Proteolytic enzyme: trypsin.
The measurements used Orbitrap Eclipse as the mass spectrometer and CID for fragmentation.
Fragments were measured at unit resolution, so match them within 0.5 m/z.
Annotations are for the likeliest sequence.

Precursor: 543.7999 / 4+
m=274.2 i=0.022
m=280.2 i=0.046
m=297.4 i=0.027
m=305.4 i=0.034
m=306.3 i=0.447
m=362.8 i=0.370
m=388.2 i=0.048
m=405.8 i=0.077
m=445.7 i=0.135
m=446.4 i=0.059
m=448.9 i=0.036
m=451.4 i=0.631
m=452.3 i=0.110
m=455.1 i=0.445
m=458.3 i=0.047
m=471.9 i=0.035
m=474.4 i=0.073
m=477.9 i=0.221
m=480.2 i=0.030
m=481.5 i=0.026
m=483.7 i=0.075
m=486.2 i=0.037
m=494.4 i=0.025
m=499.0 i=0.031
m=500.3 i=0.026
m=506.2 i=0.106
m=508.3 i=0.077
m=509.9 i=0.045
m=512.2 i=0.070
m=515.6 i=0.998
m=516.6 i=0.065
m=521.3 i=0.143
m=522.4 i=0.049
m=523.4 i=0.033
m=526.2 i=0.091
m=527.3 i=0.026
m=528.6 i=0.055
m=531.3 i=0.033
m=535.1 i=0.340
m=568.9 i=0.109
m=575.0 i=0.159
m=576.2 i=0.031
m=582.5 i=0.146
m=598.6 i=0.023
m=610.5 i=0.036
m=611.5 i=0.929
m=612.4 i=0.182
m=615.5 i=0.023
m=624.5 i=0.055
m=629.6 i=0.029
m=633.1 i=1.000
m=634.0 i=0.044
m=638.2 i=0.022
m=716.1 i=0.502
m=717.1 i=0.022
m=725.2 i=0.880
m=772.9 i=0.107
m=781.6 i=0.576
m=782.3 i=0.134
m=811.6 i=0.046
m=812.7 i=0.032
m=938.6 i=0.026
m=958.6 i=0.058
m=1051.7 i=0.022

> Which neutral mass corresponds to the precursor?
A neutral mass of 2171.170 Da follows from (m/z − 1.00728) × 4.

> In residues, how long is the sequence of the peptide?
Peptide length = 14 residues.

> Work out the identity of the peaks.
306.3: y2^2
362.8: y3^2
451.4: y1
452.3: y1+i
455.1: y5^2
526.2: b7^2
582.5: b8^2
611.5: y2
612.4: y2+i
633.1: b9^2
716.1: b11-H2O^2
725.2: b11^2
781.6: b12^2
811.6: y4

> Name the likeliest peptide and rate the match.
1) (tmtpro)-RSPAC(cam)SSLTPSLC(cam)K(tmtpro), probability 99%

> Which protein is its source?
Sperm-associated antigen 5 (SPAG5, Q96R06), residues 42 to 55.

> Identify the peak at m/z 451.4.
The peak at m/z 451.4 comes from y1, that is, the last residue (K), charge 1+.

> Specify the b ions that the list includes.
b7, b8, b9, b11 and b12.